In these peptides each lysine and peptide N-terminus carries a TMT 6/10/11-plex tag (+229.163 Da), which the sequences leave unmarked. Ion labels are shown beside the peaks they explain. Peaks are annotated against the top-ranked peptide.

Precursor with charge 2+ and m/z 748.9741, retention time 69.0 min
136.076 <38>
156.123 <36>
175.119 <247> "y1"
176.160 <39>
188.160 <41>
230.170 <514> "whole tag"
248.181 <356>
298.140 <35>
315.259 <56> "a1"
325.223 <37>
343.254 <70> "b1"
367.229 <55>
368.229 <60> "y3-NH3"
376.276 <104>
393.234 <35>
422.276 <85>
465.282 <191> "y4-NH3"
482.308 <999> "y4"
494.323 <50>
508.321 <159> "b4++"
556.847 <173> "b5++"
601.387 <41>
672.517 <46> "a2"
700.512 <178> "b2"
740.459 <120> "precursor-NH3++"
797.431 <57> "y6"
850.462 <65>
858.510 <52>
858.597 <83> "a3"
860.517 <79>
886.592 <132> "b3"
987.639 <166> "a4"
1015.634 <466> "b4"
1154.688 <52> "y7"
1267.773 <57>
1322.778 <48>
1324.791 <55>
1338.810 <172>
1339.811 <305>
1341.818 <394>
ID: LKWEPPIR (0.99)
Modifications: only the fixed ones | Monoisotopic mass: 1495.9281 Da | Mass error: +3.7 ppm | Share of listed intensity explained: 63% | Bonds covered: 6 of 7 | Source protein: Bent, isoform F (bt, D1YSG0) | Location: 3416-3423 | Order taken from the database: P6-I7

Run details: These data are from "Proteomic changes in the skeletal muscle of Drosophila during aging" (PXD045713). Organism(s): Drosophila melanogaster. Thoraces (50 per sample) homogenised in 8 M urea, LysC/trypsin digestion, TMT 10-plex labelling, pooled, basic pH reverse-phase fractionation, acidic pH C18 nanoLC-MS/MS on Orbitrap Fusion, data-dependent HCD. Recorded for this sample: run type: fraction series; strain: w1118; material: thorax (skeletal muscle), male; mixed conditions: age 1 week and 8 weeks; fraction: 13. Cleavage enzyme: trypsin. MS2 spectra: HCD, acquired on Orbitrap Fusion.